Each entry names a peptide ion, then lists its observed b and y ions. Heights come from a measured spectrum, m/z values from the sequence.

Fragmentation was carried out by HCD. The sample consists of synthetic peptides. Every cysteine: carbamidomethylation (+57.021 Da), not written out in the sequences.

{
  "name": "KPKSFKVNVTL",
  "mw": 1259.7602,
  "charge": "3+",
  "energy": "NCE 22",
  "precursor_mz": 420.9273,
  "ions": [[132.102,57,"y1"],[226.155,3,"b2"],[233.150,20,"y2"],[465.282,7,"b8^2+"],[514.816,61,"b9^2+"],[565.340,100,"b10^2+"],[588.350,2,"b5"]]
}

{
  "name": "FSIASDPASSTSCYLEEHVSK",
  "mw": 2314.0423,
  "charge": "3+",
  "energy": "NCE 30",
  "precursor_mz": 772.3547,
  "ions": [[147.113,12,"y1"],[234.145,28,"y2"],[235.108,38,"b2"],[300.161,5,"y5^2+"],[333.213,9,"y3"],[348.192,20,"b3"],[419.229,11,"b4"],[470.272,21,"y4"],[599.315,16,"y5"],[621.288,9,"b6"],[626.287,7,"y10^2+"],[728.357,23,"y6"],[763.843,15,"y13^2+"],[799.362,7,"y14^2+"],[841.441,19,"y7"],[847.888,100,"y15^2+"],[905.402,13,"y16^2+"],[948.918,16,"y17^2+"],[984.436,25,"y18^2+"],[1004.505,15,"y8"],[1040.978,5,"y19^2+"],[1041.460,4,"b19^2+"],[1164.535,11,"y9"],[1251.567,21,"y10"],[1352.615,14,"y11"],[1439.647,14,"y12"],[1526.679,16,"y13"],[1597.716,4,"y14"]]
}

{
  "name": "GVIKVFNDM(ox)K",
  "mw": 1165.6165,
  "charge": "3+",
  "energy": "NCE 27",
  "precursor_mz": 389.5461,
  "ions": [[147.113,9,"y1"],[157.097,32,"b2"],[262.113,1,"y4^2+"],[270.181,2,"b3"],[294.148,37,"y2"],[335.647,1,"y5^2+"],[398.276,2,"b4"],[409.175,10,"y3"],[449.229,63,"y7^2+"],[497.345,10,"b5"],[505.771,85,"y8^2+"],[523.218,19,"y4"],[555.305,1,"y9^2+"],[644.413,3,"b6"],[670.286,43,"y5"],[769.355,100,"y6"],[897.450,10,"y7"]]
}

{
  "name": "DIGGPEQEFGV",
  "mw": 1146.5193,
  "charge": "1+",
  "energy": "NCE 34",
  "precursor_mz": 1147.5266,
  "ions": [[175.108,18,"y2"],[229.118,17,"b2"],[286.140,16,"b3"],[322.176,46,"y3"],[343.161,67,"b4"],[440.214,24,"b5"],[569.257,54,"b6"],[579.277,22,"y5"],[697.315,77,"b7"],[805.373,77,"y7"],[826.358,100,"b8"],[862.394,23,"y8"],[919.416,20,"y9"],[973.426,14,"b9"]]
}

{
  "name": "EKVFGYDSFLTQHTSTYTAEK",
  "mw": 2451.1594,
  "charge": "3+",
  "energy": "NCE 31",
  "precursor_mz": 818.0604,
  "ions": [[147.113,45,"y1"],[258.145,62,"b2"],[276.155,23,"y2"],[347.193,31,"y3"],[357.213,100,"b3"],[448.240,21,"y4"],[504.282,18,"b4"],[519.249,14,"y9^2+"],[611.304,27,"y5"],[633.802,10,"y11^2+"],[644.316,16,"b11^2+"],[712.351,16,"y6"],[763.878,18,"y13^2+"],[799.383,35,"y7"],[807.394,30,"y14^2+"],[864.907,19,"y15^2+"],[900.431,60,"y8"],[946.439,36,"y16^2+"],[974.950,72,"y17^2+"],[1037.490,43,"y9"],[1048.484,98,"y18^2+"],[1089.013,14,"b19^2+"],[1098.018,36,"y19^2+"],[1165.548,22,"y10"],[1266.596,31,"y11"],[1379.680,21,"y12"]]
}

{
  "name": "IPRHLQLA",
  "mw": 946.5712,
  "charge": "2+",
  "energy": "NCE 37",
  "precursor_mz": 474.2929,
  "ions": [[203.139,26,"y2"],[211.144,3,"b2"],[252.656,14,"b4^2+"],[309.198,14,"b5^2+"],[331.198,2,"y3"],[367.245,23,"b3"],[373.227,78,"b6^2+"],[417.751,9,"y7^2+"],[429.769,3,"b7^2+"],[444.282,4,"y4"],[504.304,100,"b4"],[581.341,4,"y5"],[617.388,83,"b5"],[737.442,10,"y6"],[745.447,62,"b6"],[834.494,68,"y7"]]
}

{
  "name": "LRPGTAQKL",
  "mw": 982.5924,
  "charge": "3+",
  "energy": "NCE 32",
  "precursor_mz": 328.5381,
  "ions": [[132.102,14,"y1"],[230.150,4,"y4^2+"],[260.197,91,"y2"],[263.161,4,"b5^2+"],[270.192,100,"b2"],[298.679,2,"b6^2+"],[357.711,2,"y7^2+"],[388.255,12,"y3"],[424.267,96,"b4"],[426.756,8,"b8^2+"],[435.761,4,"y8^2+"],[459.293,24,"y4"],[525.314,23,"b5"],[560.340,3,"y5"],[596.352,6,"b6"],[617.362,6,"y6"],[724.410,5,"b7"]]
}

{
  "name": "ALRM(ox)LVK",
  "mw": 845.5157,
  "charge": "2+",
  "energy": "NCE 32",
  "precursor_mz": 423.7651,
  "ions": [[147.113,100,"y1"],[185.128,3,"b2"],[244.636,4,"b4^2+"],[246.181,7,"y2"],[301.178,6,"b5^2+"],[341.230,3,"b3"],[359.265,1,"y3"],[488.265,8,"b4"],[506.301,1,"y4"],[601.349,27,"b5"],[662.402,2,"y5"],[700.417,18,"b6"],[775.486,1,"y6"]]
}

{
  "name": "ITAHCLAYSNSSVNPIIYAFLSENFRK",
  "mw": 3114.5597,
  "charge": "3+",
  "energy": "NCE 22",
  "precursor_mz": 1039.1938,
  "ions": [[147.113,17,"y1"],[423.235,88,"b4"],[564.325,21,"y4"],[583.266,78,"b5"],[637.830,37,"y10^2+"],[693.368,16,"y5"],[694.372,91,"y11^2+"],[696.350,74,"b6"],[759.854,44,"b14^2+"],[767.387,100,"b7"],[780.400,63,"y6"],[799.440,87,"y13^2+"],[808.380,25,"b15^2+"],[856.462,66,"y14^2+"],[864.922,41,"b16^2+"],[893.484,41,"y7"],[921.464,57,"b17^2+"],[930.450,96,"b8"],[993.028,23,"y17^2+"],[1017.482,69,"b9"],[1093.566,72,"y19^2+"],[1111.589,43,"y9"],[1112.049,27,"b20^2+"],[1175.097,38,"y20^2+"],[1210.616,54,"y21^2+"],[1212.107,38,"b22^2+"],[1267.158,37,"y22^2+"],[1274.653,68,"y10"],[1387.737,43,"y11"],[1404.658,22,"b13"],[1518.701,46,"b14"],[1597.874,25,"y13"]]
}

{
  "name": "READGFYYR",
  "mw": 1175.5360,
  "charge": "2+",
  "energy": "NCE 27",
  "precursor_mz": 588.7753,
  "ions": [[175.119,34,"y1"],[286.151,4,"b2"],[472.215,100,"b4"],[529.237,2,"b5"],[648.314,7,"y4"],[676.305,17,"b6"],[705.336,97,"y5"],[820.362,10,"y6"],[839.368,31,"b7"],[891.400,9,"y7"],[1002.432,22,"b8"],[1020.442,23,"y8"]]
}

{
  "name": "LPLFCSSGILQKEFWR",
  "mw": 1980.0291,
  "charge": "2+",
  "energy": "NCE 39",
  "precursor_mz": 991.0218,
  "ions": [[175.119,20,"y1"],[211.144,100,"b2"],[324.228,18,"b3"],[361.198,10,"y2"],[471.297,8,"b4"],[508.267,22,"y3"],[637.309,12,"y4"],[755.877,5,"y12^2+"],[765.404,19,"y5"],[829.411,4,"y13^2+"],[862.413,2,"b8"],[893.463,15,"y6"],[934.480,3,"y15^2+"],[975.497,3,"b9"],[1006.547,30,"y7"],[1119.631,7,"y8"],[1176.652,23,"y9"],[1263.684,26,"y10"],[1350.716,42,"y11"],[1510.747,40,"y12"],[1657.816,27,"y13"],[1770.900,12,"y14"]]
}

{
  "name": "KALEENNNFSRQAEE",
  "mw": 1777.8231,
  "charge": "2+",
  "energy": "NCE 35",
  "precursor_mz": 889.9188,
  "ions": [[148.060,18,"y1"],[200.139,50,"b2"],[313.223,57,"b3"],[442.266,31,"b4"],[476.199,6,"y4"],[571.309,24,"b5"],[632.300,34,"y5"],[652.323,24,"b11^2+"],[685.352,20,"b6"],[716.352,32,"b12^2+"],[719.332,100,"y6"],[751.871,32,"b13^2+"],[799.394,13,"b7"],[816.392,50,"b14^2+"],[866.400,63,"y7"],[913.437,11,"b8"],[980.443,67,"y8"],[1060.506,9,"b9"],[1094.486,68,"y9"],[1208.529,97,"y10"],[1337.572,82,"y11"],[1466.614,41,"y12"],[1579.698,15,"y13"],[1650.735,11,"y14"]]
}

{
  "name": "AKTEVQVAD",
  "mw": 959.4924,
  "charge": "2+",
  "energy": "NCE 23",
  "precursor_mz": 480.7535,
  "ions": [[134.045,49,"y1"],[200.139,17,"b2"],[205.082,90,"y2"],[301.187,2,"b3"],[304.150,13,"y3"],[329.182,46,"b6^2+"],[378.716,30,"b7^2+"],[414.235,3,"b8^2+"],[430.230,7,"b4"],[432.209,11,"y4"],[529.298,24,"b5"],[531.277,2,"y5"],[657.357,80,"b6"],[756.425,100,"b7"],[761.368,1,"y7"],[827.462,19,"b8"],[889.463,1,"y8"]]
}